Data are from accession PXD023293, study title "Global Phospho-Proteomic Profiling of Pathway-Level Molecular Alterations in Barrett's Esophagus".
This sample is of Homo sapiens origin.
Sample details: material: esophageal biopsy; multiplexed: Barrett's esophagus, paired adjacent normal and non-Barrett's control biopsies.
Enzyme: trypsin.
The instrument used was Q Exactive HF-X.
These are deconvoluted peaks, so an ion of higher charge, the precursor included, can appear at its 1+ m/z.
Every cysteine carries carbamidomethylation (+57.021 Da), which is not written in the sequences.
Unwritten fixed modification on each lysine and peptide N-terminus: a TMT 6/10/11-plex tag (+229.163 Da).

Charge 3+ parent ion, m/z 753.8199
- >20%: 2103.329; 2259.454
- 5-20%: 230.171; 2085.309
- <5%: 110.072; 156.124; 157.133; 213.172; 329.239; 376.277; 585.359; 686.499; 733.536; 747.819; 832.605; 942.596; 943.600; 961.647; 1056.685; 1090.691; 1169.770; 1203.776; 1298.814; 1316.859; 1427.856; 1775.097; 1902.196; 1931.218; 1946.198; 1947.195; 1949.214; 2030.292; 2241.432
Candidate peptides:
1. VKQELLEEVKK, 99%
Modifications: only the fixed ones | Elemental formula: C92[13C]16H187N19[15N]4O27 | Monoisotopic mass: 2258.4385 Da | Precursor error: -0.3 ppm | Share of listed intensity explained: 63% | Bond coverage: 9 of 10 | Source protein: Vasodilator-stimulated phosphoprotein (VASP, P50552) | Location: 347-357 | Observed mass: 2258.438 Da
Fragment annotation:
m/z 230.171: whole tag
m/z 329.239: b1
m/z 376.277: y1
m/z 686.499: b2
m/z 733.536: y2
m/z 747.819: precursor-H2O(3+)
m/z 832.605: y3
m/z 942.596: b10(2+)
m/z 943.600: b4
m/z 961.647: y4
m/z 1056.685: b5
m/z 1090.691: y5
m/z 1169.770: b6
m/z 1203.776: y6
m/z 1298.814: b7
m/z 1316.859: y7
m/z 1427.856: b8
m/z 1931.218: y10
m/z 2259.454: precursor